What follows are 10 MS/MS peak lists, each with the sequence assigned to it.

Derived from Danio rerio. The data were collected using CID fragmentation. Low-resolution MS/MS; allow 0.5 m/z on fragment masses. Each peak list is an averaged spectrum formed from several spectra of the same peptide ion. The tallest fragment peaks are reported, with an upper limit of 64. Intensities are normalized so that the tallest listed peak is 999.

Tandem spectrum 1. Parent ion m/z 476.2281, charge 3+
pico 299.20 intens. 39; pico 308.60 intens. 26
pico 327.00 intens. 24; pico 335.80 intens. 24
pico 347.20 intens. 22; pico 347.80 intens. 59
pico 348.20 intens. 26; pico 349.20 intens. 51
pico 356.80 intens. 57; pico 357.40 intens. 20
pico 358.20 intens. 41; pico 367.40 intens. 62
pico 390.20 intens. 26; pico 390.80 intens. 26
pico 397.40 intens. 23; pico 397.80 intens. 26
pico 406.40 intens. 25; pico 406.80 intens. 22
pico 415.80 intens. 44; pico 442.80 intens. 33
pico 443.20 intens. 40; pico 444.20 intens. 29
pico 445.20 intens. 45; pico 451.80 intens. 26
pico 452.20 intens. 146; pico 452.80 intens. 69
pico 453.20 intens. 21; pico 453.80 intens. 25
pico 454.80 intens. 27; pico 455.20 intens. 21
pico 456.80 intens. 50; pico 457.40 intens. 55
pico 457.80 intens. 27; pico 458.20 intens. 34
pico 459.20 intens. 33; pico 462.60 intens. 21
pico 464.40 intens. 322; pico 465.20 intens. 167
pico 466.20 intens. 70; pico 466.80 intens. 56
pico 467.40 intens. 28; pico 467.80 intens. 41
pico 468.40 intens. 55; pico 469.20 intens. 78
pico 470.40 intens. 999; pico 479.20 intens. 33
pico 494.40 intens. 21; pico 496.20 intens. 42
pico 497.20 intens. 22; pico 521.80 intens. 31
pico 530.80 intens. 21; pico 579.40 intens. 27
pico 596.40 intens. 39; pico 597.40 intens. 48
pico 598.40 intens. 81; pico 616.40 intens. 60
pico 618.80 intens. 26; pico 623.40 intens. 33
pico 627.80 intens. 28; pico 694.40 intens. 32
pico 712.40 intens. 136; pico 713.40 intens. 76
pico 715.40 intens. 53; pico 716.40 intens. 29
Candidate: DGDKVTVDTEYGK [firm]
Monoisotopic mass: 1425.6624 Da
Labelled peaks:
470.40  precursor-H2O+++
597.40  y5
598.40  b6-H2O
616.40  b6
712.40  y6
713.40  y6 isotope
715.40  b7
716.40  b7 isotope

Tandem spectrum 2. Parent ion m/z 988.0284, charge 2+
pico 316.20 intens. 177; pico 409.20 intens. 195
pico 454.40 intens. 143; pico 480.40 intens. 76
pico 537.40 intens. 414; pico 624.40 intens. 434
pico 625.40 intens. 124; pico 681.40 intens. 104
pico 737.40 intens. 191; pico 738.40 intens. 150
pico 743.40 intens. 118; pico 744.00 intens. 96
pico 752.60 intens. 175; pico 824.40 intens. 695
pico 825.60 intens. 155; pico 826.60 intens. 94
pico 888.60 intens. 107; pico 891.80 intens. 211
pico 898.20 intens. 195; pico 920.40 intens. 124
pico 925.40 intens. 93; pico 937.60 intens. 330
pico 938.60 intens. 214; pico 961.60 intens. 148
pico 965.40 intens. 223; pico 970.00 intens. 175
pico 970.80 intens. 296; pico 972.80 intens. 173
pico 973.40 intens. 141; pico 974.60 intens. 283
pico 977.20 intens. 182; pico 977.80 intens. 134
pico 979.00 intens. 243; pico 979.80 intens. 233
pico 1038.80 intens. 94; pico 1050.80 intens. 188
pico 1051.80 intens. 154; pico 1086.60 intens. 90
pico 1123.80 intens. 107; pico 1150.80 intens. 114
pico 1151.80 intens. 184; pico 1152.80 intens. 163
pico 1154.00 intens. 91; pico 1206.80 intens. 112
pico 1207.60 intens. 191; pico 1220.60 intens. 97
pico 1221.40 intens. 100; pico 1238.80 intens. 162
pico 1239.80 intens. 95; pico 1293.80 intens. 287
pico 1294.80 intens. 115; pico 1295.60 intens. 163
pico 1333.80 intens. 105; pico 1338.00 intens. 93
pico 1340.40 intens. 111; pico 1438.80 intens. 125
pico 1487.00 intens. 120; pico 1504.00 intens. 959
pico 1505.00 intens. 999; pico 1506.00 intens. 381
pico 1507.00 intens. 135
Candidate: AEDGVPLSGVLLSLSGASFR [firm]
Monoisotopic mass: 1974.0422 Da
Labelled peaks:
316.20  b3
409.20  y3
454.40  b5-H2O
480.40  y4
537.40  y5
624.40  y6
625.40  y6 isotope
737.40  y7
752.60  y15++
824.40  y8
825.60  y8 isotope
925.40  b10
937.60  y9
938.60  y9 isotope
979.00  precursor-H2O++
1038.80  b11
1050.80  y10
1051.80  y10 isotope
1151.80  b12
1152.80  b12 isotope
1206.80  y12
1220.60  b13-H2O
1238.80  b13
1239.80  b13 isotope
1293.80  y13
1294.80  y13 isotope
1333.80  b14-H2O
1438.80  b15
1487.00  y15-NH3
1504.00  y15
1505.00  y15 isotope

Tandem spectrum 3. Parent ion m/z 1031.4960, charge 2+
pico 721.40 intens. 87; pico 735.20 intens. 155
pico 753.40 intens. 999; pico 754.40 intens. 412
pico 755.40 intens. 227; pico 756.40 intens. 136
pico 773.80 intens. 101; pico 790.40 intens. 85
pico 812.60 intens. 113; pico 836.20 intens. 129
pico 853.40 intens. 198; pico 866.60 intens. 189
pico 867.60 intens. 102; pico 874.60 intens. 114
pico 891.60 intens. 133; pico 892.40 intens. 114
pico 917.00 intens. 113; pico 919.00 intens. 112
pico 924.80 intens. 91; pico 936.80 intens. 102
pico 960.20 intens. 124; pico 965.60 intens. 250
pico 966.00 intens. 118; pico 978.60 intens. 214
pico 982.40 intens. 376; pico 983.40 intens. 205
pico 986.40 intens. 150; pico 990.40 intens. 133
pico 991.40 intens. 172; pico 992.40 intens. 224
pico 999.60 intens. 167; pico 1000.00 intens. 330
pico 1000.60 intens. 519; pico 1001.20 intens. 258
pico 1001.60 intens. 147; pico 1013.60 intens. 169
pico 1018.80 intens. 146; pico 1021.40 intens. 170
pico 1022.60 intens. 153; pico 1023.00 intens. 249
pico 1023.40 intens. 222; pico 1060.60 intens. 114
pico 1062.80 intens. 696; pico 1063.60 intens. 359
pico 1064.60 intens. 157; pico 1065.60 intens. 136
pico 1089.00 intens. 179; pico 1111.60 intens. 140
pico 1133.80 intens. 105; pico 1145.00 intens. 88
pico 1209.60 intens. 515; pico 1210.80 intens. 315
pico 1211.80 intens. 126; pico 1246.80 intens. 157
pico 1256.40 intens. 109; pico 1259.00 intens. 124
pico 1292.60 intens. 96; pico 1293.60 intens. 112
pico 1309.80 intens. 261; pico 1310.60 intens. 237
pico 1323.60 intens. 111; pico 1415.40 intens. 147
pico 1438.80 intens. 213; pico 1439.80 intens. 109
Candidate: MPTM(ox)FTQFPVLPYC(cam)VSK [good]; else M(ox)PTMFTQFPVLPYC(cam)VSK [speculative]
The peaks do not settle the modification site.
Monoisotopic mass: 2060.9774 Da
Labelled peaks, assuming the first:
753.40  y6
754.40  y6 isotope
853.40  b7
866.60  y7
867.60  y7 isotope
965.60  y8
982.40  b8-H2O
983.40  b8-H2O isotope
1000.60  b8
1062.80  y9
1209.60  y10
1292.60  b11-NH3
1309.80  b11
1438.80  y12
1439.80  y12 isotope

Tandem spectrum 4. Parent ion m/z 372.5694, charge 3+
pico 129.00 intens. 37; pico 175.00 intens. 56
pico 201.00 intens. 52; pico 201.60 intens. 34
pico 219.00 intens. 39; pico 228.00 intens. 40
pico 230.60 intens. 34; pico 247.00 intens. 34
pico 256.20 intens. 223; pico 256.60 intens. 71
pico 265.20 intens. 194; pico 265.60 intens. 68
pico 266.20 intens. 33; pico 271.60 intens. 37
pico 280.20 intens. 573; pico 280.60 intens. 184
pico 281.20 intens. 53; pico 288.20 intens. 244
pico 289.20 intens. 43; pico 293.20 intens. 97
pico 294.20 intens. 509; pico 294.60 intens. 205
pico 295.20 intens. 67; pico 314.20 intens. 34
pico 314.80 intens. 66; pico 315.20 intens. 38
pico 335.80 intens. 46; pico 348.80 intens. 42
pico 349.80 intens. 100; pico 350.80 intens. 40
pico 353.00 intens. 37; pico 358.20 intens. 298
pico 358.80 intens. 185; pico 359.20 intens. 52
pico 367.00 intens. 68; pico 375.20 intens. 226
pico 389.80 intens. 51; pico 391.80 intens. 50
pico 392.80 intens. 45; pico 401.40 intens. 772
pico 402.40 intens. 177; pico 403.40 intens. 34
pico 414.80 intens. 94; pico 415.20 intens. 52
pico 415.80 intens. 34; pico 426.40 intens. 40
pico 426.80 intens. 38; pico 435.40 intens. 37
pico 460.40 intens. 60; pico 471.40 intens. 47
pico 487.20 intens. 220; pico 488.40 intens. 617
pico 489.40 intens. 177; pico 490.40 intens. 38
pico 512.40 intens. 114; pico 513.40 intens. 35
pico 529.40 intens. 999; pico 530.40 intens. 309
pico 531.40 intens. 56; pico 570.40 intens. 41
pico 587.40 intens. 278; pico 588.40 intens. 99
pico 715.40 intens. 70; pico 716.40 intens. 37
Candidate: FVQLVQLLR [firm]
Monoisotopic mass: 1114.6863 Da
Labelled peaks:
265.20  y4++
288.20  y2
294.20  b5++
314.80  y5++
358.20  b6++ or b3-NH3
375.20  b3
401.40  y3
402.40  y3 isotope
414.80  b7++
435.40  y7++
488.40  b4
489.40  b4 isotope
512.40  y4-NH3
513.40  y4-NH3 isotope
529.40  y4
530.40  y4 isotope
587.40  b5
588.40  b5 isotope
715.40  b6
716.40  b6 isotope

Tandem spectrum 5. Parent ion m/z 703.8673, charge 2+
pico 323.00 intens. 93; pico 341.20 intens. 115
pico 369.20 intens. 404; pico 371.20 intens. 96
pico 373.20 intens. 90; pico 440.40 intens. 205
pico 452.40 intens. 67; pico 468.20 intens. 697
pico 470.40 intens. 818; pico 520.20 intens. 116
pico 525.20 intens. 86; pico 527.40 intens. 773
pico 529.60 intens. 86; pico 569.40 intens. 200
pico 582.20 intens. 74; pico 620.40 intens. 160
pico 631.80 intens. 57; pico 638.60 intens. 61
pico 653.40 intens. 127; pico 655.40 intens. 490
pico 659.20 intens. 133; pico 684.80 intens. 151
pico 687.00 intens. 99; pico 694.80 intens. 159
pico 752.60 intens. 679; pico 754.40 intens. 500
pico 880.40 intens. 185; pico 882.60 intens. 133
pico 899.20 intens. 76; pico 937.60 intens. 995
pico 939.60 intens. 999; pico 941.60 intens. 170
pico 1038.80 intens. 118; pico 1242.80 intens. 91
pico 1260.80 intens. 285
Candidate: Q(pyro)GTVVGQVQGPPEK [firm]
Monoisotopic mass: 1405.7201 Da
Labelled peaks:
341.20  a4
369.20  b4
373.20  y3
440.40  a5
452.40  y4-H2O
468.20  b5
470.40  y4
520.20  y10++
525.20  b6
527.40  y5
569.40  y11++
638.60  y6-NH3
653.40  b7
655.40  y6
694.80  precursor-H2O++
752.60  b8
754.40  y7
880.40  b9
882.60  y8
937.60  b10
939.60  y9
1038.80  y10
1242.80  b13-H2O
1260.80  b13

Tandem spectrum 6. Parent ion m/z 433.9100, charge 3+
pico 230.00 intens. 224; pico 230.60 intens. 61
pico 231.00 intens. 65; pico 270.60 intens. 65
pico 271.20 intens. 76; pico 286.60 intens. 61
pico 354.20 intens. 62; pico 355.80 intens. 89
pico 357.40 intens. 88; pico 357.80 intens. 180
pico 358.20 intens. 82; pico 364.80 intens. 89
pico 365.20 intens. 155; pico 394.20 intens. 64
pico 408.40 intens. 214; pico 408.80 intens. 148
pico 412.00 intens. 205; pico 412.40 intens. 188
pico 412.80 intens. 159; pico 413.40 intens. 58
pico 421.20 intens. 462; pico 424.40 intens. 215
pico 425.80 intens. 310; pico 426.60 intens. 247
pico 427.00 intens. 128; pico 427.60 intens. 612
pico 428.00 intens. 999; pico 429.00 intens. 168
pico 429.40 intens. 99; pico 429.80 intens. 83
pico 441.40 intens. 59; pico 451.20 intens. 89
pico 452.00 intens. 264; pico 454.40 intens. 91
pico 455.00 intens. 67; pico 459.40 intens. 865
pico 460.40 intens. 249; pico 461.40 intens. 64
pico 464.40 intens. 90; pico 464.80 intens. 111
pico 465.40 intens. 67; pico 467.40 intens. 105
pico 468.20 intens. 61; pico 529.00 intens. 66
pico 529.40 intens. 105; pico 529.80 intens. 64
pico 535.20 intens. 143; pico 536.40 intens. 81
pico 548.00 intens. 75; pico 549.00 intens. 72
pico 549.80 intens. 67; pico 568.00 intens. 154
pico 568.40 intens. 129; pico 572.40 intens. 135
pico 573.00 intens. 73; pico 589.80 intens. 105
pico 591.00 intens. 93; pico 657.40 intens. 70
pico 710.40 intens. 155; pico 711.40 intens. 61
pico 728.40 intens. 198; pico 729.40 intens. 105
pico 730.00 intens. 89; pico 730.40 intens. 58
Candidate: EIELTAALPSQK [firm]
Monoisotopic mass: 1298.7082 Da
Labelled peaks:
354.20  b3-H2O
357.80  y7++
364.80  b7++
408.40  y8++
421.20  b8++
428.00  precursor-H2O+++
459.40  y4
460.40  y4 isotope
464.80  y9++
529.40  y10++
568.40  b5-H2O or b11-H2O++
572.40  y5
657.40  b6
728.40  b7
729.40  b7 isotope

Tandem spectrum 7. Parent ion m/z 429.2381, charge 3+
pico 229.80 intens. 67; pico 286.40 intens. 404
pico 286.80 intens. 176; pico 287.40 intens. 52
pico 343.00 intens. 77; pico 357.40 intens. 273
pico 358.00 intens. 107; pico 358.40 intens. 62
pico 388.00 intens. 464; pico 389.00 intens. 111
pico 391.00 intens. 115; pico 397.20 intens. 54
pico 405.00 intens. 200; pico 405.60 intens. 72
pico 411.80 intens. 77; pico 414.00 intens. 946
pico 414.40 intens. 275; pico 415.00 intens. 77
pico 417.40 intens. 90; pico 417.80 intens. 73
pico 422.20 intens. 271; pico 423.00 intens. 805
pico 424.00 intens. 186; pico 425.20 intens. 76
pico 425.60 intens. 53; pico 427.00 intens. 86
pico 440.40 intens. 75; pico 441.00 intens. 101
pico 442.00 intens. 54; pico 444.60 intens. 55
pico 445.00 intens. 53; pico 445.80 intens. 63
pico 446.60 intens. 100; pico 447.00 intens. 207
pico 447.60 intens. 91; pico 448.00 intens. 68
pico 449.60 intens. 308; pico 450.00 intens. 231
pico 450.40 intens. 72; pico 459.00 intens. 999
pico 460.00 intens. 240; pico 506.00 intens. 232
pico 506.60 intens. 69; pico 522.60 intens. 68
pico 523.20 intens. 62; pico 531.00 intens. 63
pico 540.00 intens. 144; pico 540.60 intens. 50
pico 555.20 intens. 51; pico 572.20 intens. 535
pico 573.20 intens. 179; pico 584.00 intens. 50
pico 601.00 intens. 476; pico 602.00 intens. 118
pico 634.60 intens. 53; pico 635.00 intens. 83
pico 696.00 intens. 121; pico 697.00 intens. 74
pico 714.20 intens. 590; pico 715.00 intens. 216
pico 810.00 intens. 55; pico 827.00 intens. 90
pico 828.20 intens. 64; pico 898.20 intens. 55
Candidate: QLEDDLLALQK [firm]
Monoisotopic mass: 1284.6925 Da
Labelled peaks:
286.40  y5++
357.40  b6++
388.00  y3
389.00  y3 isotope
405.00  b7-H2O++
414.00  b7++
423.00  precursor-H2O+++
449.60  b8++
459.00  y4
460.00  y4 isotope
506.00  b9++
522.60  y9++
572.20  y5
573.20  y5 isotope
601.00  b5
602.00  b5 isotope
714.20  b6
898.20  b8

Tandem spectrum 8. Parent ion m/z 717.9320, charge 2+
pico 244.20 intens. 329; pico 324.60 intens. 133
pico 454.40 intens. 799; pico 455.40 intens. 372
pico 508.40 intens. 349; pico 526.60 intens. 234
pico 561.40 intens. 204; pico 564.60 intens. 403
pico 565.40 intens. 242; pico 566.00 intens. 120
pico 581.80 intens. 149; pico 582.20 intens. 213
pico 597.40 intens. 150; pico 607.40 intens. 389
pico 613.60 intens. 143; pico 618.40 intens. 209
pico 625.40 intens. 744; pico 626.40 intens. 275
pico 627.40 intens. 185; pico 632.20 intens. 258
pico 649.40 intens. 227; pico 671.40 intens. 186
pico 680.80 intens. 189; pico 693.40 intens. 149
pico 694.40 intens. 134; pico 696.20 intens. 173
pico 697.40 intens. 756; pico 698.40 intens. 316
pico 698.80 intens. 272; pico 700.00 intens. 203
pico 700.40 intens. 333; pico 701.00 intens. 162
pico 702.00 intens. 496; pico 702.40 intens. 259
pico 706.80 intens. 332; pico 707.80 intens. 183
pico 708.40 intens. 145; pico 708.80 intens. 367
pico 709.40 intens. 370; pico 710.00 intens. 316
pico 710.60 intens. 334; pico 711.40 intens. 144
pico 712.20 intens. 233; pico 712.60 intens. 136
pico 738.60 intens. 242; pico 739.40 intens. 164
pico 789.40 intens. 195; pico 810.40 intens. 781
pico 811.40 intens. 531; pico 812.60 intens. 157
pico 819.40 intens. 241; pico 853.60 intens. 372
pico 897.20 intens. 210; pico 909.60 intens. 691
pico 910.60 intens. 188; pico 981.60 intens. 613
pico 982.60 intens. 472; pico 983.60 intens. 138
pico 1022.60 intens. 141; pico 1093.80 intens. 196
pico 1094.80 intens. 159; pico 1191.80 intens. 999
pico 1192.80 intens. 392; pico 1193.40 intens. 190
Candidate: ELVALVIDQPLPK [firm]
Monoisotopic mass: 1433.8494 Da
Labelled peaks:
244.20  y2
454.40  y4
508.40  b5-H2O
607.40  b6-H2O
625.40  b6
626.40  b6 isotope
697.40  y6
698.40  y6 isotope
708.80  precursor-H2O++
738.60  b7
810.40  y7
853.60  b8
909.60  y8
910.60  y8 isotope
981.60  b9
982.60  b9 isotope
1022.60  y9
1093.80  y10
1094.80  y10 isotope
1191.80  b11
1192.80  y11

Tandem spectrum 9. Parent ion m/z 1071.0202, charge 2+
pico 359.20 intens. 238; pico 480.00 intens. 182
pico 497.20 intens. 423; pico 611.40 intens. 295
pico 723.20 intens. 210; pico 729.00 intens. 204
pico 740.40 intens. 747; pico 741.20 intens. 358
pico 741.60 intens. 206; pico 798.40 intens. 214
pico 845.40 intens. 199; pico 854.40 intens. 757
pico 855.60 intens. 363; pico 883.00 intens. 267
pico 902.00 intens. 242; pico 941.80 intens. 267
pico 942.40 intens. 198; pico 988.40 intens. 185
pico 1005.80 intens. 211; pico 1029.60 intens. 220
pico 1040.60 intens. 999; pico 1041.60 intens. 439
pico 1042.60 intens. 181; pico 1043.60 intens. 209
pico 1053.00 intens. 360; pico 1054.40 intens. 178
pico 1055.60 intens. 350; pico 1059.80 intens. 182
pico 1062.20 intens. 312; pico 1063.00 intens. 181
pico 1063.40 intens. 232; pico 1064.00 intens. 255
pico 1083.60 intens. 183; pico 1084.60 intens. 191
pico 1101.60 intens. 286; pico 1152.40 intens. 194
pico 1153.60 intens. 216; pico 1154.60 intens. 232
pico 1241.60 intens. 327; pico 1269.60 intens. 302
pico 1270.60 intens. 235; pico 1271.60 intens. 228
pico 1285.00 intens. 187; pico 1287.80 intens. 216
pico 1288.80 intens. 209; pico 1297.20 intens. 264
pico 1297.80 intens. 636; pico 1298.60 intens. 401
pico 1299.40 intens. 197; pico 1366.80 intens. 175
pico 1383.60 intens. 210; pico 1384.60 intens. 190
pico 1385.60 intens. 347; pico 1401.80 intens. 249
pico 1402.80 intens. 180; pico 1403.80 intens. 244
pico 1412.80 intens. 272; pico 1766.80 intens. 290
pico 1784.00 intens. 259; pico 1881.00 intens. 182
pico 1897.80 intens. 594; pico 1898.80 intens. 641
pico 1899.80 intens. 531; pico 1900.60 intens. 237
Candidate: C(cam)VGIGELDGSIWNPNGIDPK [good]
Monoisotopic mass: 2140.0259 Da
Labelled peaks:
359.20  y3
740.40  y7
854.40  y8
855.60  y8 isotope
941.80  y18++
988.40  b10
1040.60  y9
1041.60  y9 isotope
1062.20  precursor-H2O++
1083.60  b11-H2O
1101.60  b11
1153.60  y10
1269.60  b12-H2O
1270.60  b12-H2O isotope
1287.80  b12
1288.80  b12 isotope
1297.80  y12
1383.60  b13-H2O
1384.60  b13-H2O isotope
1401.80  b13
1402.80  b13 isotope
1412.80  y13
1881.00  b18-NH3
1897.80  b18
1898.80  b18 isotope

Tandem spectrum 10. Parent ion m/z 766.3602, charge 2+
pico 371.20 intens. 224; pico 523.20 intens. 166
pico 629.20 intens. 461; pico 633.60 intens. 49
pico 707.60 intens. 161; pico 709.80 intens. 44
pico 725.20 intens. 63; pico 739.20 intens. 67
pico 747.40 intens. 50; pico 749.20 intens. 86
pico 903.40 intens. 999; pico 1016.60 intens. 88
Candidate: Q(pyro)M(ox)QELPVALC(cam)SEK [good]
Monoisotopic mass: 1530.7058 Da
Labelled peaks:
523.20  y4
629.20  b5
903.40  y8
1016.60  y9